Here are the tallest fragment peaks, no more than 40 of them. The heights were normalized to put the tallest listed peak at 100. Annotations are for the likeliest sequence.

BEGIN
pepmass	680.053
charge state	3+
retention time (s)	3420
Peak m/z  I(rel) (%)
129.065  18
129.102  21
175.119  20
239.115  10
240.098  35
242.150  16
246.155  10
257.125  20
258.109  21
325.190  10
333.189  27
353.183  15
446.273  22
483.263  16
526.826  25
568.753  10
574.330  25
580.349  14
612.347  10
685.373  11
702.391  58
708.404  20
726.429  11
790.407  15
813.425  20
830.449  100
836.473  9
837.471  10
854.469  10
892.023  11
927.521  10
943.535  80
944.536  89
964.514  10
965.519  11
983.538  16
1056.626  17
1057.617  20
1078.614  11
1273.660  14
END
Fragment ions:
  830.45 y7
  944.54 y8 M+1
  943.54 y8
  702.39 y6
  240.10 b2-18
  333.19 y3
  574.33 y5
  446.27 y4
  258.11 b2
  175.12 y1
  257.13 internal QQ
  813.43 y7-17
  708.40 b6-18
  1056.63 y9
  242.15 internal QI
  483.26 b8-17^2
  353.18 b3-18
  580.35 b5-18
  685.37 y6-17
  965.52 b8-17
  854.47 b7
  964.51 b8-18
  246.16 y2
  836.47 b7-18
Peptide call: EQIKVQQQIIQQQLSAR
Chance of being right: 0.99
Lower-ranked matches: nothing close
Modified residues: none
Theoretical neutral mass: 2037.1331 Da
Explained intensity: 75%
Bond coverage: 11 of 16
Source protein: Alveolin domain containing intermediate filament IMC1 (ALV1, A0A125YFV7)
Order not fixed by the main ion series: E1-Q2, I3-Q7

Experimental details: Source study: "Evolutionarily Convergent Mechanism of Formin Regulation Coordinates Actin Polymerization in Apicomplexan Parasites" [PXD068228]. Derived from Toxoplasma gondii ME49. Conditions of this sample: strain: ME49; extract: in-gel tryptic digest. Proteolysis was carried out with trypsin. Note that the instrument was Orbitrap Eclipse.